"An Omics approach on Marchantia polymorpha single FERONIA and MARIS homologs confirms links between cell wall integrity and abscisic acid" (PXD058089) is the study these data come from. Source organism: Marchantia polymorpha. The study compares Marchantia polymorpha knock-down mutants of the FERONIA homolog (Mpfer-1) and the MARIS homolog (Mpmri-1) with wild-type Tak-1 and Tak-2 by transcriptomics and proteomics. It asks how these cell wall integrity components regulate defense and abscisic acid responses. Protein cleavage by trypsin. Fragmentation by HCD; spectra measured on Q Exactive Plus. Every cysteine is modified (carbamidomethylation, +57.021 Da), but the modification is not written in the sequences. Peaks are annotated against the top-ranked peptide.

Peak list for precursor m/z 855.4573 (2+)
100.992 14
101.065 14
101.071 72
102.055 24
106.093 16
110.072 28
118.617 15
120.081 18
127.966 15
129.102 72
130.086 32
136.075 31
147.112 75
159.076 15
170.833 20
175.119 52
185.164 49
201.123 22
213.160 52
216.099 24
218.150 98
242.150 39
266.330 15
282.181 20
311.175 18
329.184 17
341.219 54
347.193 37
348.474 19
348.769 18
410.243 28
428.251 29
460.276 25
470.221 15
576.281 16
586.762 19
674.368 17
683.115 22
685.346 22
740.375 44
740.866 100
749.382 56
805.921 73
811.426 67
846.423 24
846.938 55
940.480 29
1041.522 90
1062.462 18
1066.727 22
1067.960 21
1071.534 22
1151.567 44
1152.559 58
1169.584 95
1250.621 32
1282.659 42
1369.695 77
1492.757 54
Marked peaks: 101.071 imm. Q | 102.055 imm. E | 110.072 imm. H | 129.102 y1-H2O | 130.086 y1-NH3 | 147.112 y1 | 185.164 a2 | 201.123 y2-NH3 | 213.160 b2 | 216.099 int(QS) | 218.150 y2 | 242.150 int(LQ) | 329.184 y3-H2O | 341.219 b3 | 347.193 y3 | 410.243 b4-H2O | 428.251 b4 | 460.276 y4 | 576.281 b10++ | 674.368 y6 | 685.346 y12++ | 740.375 y13-H2O++ | 740.866 y13-NH3++ | 749.382 y13++ | 805.921 y14++ | 811.426 y7 | 846.938 precursor-NH3++ | 940.480 y8 | 1041.522 y9 | 1151.567 b10 | 1152.559 y10-NH3 | 1169.584 y10 | 1250.621 b11 | 1282.659 y11 | 1369.695 y12 | 1492.757 b13
Leading candidate: VLQSLQTEHDVLEAK (99%)
Modifications: none; Molecular formula: C74H124N20O26; Mass error: +0.3 ppm; Backbone bonds with an ion: 14 of 14; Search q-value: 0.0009; Precursor neutral mass: 1708.900 Da; Termini: one end was not made by the enzyme